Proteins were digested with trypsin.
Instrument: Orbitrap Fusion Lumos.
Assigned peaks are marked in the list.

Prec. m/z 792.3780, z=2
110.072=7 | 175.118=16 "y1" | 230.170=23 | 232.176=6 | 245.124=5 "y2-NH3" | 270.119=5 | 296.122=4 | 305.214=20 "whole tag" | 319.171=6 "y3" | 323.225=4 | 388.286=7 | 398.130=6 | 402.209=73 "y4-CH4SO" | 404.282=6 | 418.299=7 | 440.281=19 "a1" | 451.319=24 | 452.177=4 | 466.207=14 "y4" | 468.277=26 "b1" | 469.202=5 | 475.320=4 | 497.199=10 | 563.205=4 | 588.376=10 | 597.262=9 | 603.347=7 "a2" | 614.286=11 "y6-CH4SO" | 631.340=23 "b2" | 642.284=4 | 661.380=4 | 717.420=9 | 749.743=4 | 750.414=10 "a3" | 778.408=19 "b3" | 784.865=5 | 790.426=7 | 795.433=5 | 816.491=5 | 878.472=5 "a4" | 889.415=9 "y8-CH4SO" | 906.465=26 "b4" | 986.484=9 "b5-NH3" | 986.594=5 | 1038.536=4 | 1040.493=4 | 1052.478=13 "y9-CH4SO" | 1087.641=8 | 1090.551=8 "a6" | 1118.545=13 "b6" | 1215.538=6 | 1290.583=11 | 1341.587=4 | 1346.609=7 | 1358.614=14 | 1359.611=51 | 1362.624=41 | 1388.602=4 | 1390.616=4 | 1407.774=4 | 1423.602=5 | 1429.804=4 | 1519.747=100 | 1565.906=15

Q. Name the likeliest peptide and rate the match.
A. [TMTpro]-YYFQPDM[Oxidation]GSR
Estimated confidence: very high

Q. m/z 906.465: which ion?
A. Peak m/z 906.465 -> b4: the first 4 residues (YYFQ), charge 1+.

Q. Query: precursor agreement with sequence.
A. The m/z should be 792.3778 in theory, so the error is +0.2 ppm.

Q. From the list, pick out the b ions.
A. b1, b2, b3, b4 and b6.

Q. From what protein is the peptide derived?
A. Collagen alpha-6(VI) chain (Col6a6, Q8C6K9), residues 1087 to 1096.